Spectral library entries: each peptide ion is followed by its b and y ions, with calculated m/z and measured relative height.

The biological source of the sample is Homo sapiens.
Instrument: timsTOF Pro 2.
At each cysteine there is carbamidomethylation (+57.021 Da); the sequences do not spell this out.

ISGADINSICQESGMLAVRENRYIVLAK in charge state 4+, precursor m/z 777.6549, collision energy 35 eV
258.145/52 (b3); 329.182/60 (b4); 444.209/46 (b5);
488.801/44 (y8++); 557.293/28 (b6); 631.372/43 (y10++);
671.336/100 (b7); 716.425/35 (y12++); 758.368/16 (b8);
772.967/60 (y13++); 866.998/54 (y15++); 871.452/17 (b9);
910.514/38 (y16++); 975.035/46 (y17++); 1031.483/30 (b10);
1039.065/60 (y18++); 1119.080/77 (y19++); 1219.138/35 (y21++);
1276.160/31 (y22++)

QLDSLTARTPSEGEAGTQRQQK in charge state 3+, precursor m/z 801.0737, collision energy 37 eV
357.177/44 (b3); 458.752/99 (y8++); 523.273/54 (y9++);
551.784/88 (y10++); 658.341/63 (b6); 687.390/25 (y5);
788.437/100 (y6); 836.922/76 (y15++); 845.459/23 (y7);
916.496/32 (y8); 922.964/92 (y17++); 1023.022/90 (y19++);
1080.536/93 (y20++); 1137.078/56 (y21++)

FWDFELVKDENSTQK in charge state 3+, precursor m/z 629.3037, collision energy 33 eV
334.155/20 (b2); 376.219/27 (y3); 449.182/49 (b3);
463.251/42 (y4); 475.233/21 (y8++); 524.767/29 (y9++);
577.294/8 (y5); 581.309/56 (y10++); 645.830/69 (y11++);
706.337/24 (y6); 719.365/52 (y12++); 725.293/21 (b5);
776.878/100 (y13++); 821.364/13 (y7); 838.377/34 (b6);
869.918/49 (y14++); 870.399/38 (b14++); 937.445/15 (b7);
949.458/19 (y8); 1048.527/31 (y9); 1161.611/19 (y10);
1290.654/6 (y11)

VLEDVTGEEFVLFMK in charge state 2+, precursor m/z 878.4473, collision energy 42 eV
278.153/45 (y2); 425.222/53 (y3); 457.229/80 (b4);
538.306/100 (y4); 556.298/27 (b5); 637.374/13 (y5);
657.345/38 (b6); 714.367/29 (b7); 784.443/35 (y6);
843.409/36 (b8); 913.485/40 (y7); 972.452/32 (b9);
1042.528/36 (y8); 1099.549/30 (y9); 1119.521/33 (b10);
1200.597/48 (y10); 1218.589/17 (b11); 1299.665/17 (y11);
1414.692/22 (y12); 1543.735/12 (y13)

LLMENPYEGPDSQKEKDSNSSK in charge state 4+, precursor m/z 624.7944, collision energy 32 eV
227.175/52 (b2); 487.258/88 (b4); 511.759/75 (y9++);
522.252/29 (y5); 601.301/52 (b5); 619.305/62 (y11++);
637.279/54 (y6); 698.354/56 (b6); 753.855/100 (y14++);
818.376/90 (y15++); 861.417/31 (b7); 899.908/73 (y16++);
948.435/59 (y17++); 1005.456/53 (y18++); 1069.977/31 (y19++);
1237.602/7 (y11); 1506.703/21 (y14)

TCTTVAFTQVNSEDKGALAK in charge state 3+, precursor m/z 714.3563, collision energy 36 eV
262.086/35 (b2); 331.234/23 (y3); 363.133/17 (b3);
402.271/21 (y4); 459.293/33 (y5); 459.748/23 (y9++);
464.181/31 (b4); 516.770/35 (y10++); 563.249/21 (b5);
587.388/30 (y6); 630.333/33 (y12++); 634.286/17 (b6);
680.857/51 (y13++); 702.414/23 (y7); 754.391/23 (y14++);
781.355/30 (b7); 789.910/100 (y15++); 831.457/21 (y8);
839.444/39 (y16++); 882.403/24 (b8); 889.968/48 (y17++);
918.489/19 (y9); 940.492/76 (y18++); 997.978/10 (b19++);
1010.461/3 (b9); 1020.507/31 (y19++); 1032.532/87 (y10);
1131.600/43 (y11); 1223.573/9 (b11); 1259.659/19 (y12);
1360.707/18 (y13)

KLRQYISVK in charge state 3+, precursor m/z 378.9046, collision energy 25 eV
246.181/26 (y2); 333.213/32 (y3); 398.287/29 (b3);
401.750/34 (b6++); 445.266/51 (b7++); 446.297/52 (y4);
447.264/50 (y7++); 494.801/18 (b8++); 503.806/100 (y8++);
609.361/16 (y5); 689.409/24 (b5); 737.419/21 (y6);
802.493/22 (b6); 889.525/33 (b7)